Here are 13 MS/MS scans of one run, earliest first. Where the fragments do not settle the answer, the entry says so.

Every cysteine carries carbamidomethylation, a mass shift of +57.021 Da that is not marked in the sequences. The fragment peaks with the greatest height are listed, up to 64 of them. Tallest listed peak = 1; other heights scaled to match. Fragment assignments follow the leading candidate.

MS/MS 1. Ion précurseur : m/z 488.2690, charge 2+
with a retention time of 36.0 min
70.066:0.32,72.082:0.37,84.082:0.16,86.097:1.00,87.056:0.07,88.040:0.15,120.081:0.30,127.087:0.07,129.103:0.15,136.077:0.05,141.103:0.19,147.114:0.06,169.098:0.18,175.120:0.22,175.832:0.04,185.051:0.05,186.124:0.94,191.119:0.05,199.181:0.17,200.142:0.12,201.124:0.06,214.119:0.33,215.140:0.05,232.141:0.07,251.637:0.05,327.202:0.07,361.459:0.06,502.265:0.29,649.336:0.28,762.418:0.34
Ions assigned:
ion	m/z
y1 +R	175.120
y4 +PTE	502.265
y4++	251.637
y5 +F	649.336
y6 +L	762.418
b2 +NV	214.119
b3 +L	327.202
a1	87.056
a2	186.124
immonium P	70.066
immonium V	72.082
immonium L/I	86.097
immonium F	120.081
Candidate: NVLFPTER [60%]

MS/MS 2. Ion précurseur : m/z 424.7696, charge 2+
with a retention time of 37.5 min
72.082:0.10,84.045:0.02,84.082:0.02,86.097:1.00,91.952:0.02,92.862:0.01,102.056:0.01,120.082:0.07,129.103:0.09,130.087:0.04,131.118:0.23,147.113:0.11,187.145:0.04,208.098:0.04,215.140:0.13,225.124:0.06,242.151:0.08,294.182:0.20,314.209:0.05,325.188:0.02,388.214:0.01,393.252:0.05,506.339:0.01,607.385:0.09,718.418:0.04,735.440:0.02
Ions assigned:
ion	m/z
y1 +K	147.113
y2 +F	294.182
y3 +V	393.252
y4 +L	506.339
y5 +T	607.385
y6 +Q	735.440
b2 +LQ	242.151
y1-H2O	129.103
y1-NH3	130.087
y6-NH3	718.418
b2-NH3	225.124
b3-H2O	325.188
TL-CO internal	187.145
TL internal	215.140
TLV internal	314.209
immonium V	72.082
immonium Q-NH3	84.045
immonium K-NH3	84.082
immonium L/I	86.097
immonium F	120.082
Candidate: LQTLVFK [95%]
Precursor mass error: +9.3 ppm
Intensity explained: 88%
Cleavages seen: 6 of 6
From protein: Small ribosomal subunit protein uS4 (rps9, P14132)

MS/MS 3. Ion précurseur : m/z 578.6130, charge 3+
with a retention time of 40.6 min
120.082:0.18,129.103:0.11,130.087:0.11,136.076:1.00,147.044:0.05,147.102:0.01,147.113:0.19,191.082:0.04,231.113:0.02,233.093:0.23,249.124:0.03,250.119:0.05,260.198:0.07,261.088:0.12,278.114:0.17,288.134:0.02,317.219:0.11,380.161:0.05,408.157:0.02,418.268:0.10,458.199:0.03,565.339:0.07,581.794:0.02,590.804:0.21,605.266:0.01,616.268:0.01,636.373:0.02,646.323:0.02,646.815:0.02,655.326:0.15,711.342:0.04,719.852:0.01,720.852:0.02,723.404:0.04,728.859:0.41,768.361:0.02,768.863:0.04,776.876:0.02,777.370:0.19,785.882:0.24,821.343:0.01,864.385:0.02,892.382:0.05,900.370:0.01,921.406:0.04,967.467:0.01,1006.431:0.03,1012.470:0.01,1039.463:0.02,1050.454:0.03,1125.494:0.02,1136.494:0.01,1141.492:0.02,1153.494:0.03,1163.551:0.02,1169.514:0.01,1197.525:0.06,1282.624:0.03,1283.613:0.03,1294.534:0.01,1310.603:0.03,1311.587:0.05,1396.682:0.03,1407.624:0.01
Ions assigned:
ion	m/z
y1 +K	147.113
y2 +L	260.198
y3 +G	317.219
y4 +T	418.268
y5 +F	565.339
y6 +A	636.373
y7 +S	723.404
y9 +DE	967.467
y11++ +GR	590.804
y12++ +E	655.326
y13++ +F	728.859
y14++ +N	785.882
b2 +YN	278.114
y1-H2O	129.103
y1-NH3	130.087
y11-H2O++	581.794
y12-H2O++	646.323
y12-NH3++	646.815
y13-H2O++	719.852
y14-H2O++	776.876
y14-NH3++	777.370
b2-NH3	261.088
b3-NH3	408.157
a2	250.119
FT-H2O internal	231.113
FT internal	249.124
EGRD internal	458.199
immonium F	120.082
immonium Y	136.076
Candidate: YNFEGRDESAFTGLK [99%]
Precursor mass error: +6.6 ppm
Intensity explained: 77%
Cleavages seen: 12 of 14
From protein: Large ribosomal subunit protein eL27 (rpl27, Q55BE6)

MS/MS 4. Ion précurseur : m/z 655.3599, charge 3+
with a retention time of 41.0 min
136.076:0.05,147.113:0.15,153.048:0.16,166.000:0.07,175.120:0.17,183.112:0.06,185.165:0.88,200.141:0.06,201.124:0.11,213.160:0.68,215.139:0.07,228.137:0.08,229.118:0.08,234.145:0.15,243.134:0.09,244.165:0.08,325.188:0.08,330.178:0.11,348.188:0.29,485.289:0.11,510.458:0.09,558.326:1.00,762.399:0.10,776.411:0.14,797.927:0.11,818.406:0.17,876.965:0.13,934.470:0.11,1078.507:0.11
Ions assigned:
ion	m/z
y1 +K	147.113
y2 +S	234.145
y3 +N	348.188
y5 +PI	558.326
y14++	762.399
b2 +VL	213.160
y3-H2O	330.178
y15-NH3++	818.406
a2	185.165
NL-CO internal	200.141
VE-CO internal	201.124
TI internal	215.139
NL internal	228.137
VE internal	229.118
PIN internal	325.188
Candidate: VLVENLNGSEHTIPINSK [90%]
Precursor mass error: +10.4 ppm
Intensity explained: 73%
Cleavages seen: 6 of 17
From protein: Ribosomal protein/NADH dehydrogenase domain-containing protein (DDB_G0292604, Q54D02)

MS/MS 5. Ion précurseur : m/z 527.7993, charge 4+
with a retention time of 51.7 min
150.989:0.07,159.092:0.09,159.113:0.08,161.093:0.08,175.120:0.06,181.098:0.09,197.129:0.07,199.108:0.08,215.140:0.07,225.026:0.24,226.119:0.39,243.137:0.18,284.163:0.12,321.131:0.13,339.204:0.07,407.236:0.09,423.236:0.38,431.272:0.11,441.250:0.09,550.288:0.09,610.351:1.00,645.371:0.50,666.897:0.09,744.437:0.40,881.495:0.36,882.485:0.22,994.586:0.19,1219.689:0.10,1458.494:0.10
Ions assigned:
ion	m/z
y1 +R	175.120
y3 +QK	431.272
y5 +VD	645.371
y6 +V	744.437
y7 +H	881.495
y7++	441.250
y8 +I	994.586
y10 +PQ	1219.689
y10++	610.351
y10+++	407.236
y11++ +I	666.897
b3-H2O	284.163
a2	161.093
PT-H2O internal	181.098
TL-H2O internal	197.129
PT internal	199.108
TL internal	215.140
PQ internal	226.119
IPQ internal	339.204
Candidate: STLEFPTIPQIHVVDQKR [90%]
Precursor mass error: +12.1 ppm
Intensity explained: 71%
Cleavages seen: 8 of 17
From protein: Small ribosomal subunit protein eS17 (rps17, P42520)

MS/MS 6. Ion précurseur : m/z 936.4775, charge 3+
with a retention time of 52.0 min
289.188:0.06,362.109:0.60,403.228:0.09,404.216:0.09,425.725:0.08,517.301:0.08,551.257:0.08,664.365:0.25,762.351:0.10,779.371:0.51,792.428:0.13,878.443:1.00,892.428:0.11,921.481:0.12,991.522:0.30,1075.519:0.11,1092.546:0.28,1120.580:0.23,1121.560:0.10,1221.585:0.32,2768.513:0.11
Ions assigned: none
Candidate: none found

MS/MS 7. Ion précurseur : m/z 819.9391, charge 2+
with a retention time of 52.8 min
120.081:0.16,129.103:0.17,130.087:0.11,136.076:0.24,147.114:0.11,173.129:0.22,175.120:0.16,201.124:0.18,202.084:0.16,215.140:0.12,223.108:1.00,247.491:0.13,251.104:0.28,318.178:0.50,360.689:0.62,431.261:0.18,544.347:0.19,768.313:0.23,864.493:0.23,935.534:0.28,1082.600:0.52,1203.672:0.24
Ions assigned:
ion	m/z
y1 +K	147.114
y3 +GN	318.178
y4 +I	431.261
y5 +L	544.347
y11	1203.672
b2 +SY	251.104
b7	768.313
y1-H2O	129.103
y1-NH3	130.087
a2	223.108
NS internal	202.084
TI internal	215.140
immonium Y	136.076
Candidate: SYANSNMTIILIGNK [98%]
Precursor mass error: +11.6 ppm
Intensity explained: 58%
Cleavages seen: 7 of 14
From protein: Ras-related protein Rab-2A (rab2A, P36409)

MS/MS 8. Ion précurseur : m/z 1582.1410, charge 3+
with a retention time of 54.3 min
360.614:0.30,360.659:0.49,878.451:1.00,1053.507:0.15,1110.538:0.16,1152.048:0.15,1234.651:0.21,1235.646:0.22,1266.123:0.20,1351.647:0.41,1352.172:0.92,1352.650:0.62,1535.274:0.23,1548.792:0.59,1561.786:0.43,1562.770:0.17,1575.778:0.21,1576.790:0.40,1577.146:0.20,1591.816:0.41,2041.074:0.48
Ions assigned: none
Candidate: not identified

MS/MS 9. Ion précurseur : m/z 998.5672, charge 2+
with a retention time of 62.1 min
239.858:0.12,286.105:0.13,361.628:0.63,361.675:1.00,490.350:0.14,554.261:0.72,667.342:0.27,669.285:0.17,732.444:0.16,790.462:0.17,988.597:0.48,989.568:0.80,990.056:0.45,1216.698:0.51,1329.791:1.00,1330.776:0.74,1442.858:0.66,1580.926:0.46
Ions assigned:
ion	m/z
y9	988.597
y11 +DI	1216.698
y12 +I	1329.791
y13 +I	1442.858
y14++ +H	790.462
b5	554.261
b6 +I	667.342
b3-H2O	286.105
p-H2O++	989.568
p-NH3++	990.056
Candidate: ESSIHIIDIKEIAASLTR [90%]
Precursor mass error: +9.9 ppm
Intensity explained: 60%
Cleavages seen: 5 of 17
From protein: Large ribosomal subunit protein eL20 (rpl18a, Q54MK8)

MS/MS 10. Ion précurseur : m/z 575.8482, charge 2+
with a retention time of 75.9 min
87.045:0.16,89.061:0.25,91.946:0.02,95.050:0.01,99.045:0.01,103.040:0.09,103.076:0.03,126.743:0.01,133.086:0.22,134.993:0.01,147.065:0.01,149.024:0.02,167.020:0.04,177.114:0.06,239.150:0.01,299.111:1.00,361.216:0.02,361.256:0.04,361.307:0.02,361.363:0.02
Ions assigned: none
Candidate: no reliable match

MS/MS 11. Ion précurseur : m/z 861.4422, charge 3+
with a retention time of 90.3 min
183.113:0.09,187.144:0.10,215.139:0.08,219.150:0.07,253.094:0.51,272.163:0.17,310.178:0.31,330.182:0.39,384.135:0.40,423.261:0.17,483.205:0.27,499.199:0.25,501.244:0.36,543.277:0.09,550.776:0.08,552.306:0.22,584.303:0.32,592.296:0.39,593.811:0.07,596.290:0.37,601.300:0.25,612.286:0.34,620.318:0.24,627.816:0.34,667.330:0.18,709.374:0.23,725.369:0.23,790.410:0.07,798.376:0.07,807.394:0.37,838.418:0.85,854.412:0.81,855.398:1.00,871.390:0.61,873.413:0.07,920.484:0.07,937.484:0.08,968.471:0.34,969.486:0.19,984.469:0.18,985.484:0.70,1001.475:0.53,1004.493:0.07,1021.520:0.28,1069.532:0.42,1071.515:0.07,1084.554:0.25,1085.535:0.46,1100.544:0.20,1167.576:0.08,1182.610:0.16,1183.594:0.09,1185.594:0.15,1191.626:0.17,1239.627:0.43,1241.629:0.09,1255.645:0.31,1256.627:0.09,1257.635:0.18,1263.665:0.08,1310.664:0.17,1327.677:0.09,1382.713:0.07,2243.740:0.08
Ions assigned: none
Candidate: no reliable match

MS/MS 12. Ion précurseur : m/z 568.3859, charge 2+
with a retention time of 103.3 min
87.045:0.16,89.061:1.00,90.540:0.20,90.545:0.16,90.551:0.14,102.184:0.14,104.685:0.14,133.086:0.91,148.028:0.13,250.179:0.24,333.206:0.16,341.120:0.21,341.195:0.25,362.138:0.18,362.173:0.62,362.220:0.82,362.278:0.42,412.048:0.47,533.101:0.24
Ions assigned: none
Candidate: no confident match

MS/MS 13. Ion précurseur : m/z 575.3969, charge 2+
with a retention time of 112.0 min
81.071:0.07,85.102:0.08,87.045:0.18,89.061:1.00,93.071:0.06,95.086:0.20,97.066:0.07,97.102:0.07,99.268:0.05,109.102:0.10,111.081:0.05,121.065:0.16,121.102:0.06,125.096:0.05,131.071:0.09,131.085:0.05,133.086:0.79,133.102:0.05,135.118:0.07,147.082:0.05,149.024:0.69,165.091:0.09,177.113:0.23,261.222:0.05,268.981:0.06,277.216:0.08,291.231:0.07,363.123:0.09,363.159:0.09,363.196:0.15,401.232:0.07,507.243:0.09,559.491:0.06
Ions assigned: none
Candidate: unknown

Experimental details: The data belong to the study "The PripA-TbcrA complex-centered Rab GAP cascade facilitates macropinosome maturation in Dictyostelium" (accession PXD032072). Sampled organism(s): Dictyostelium discoideum. The study identifies the PripA-TbcrA complex acting as a Rab GAP cascade during macropinosome maturation in Dictyostelium. Proteins bound to PripA-GFP were pulled down with anti-GFP beads, separated by SDS-PAGE, and each lane was cut into three slices for LC-MS/MS. Protein cleavage by trypsin. Mass spectrometer: Q Exactive. Fragmentation method: HCD.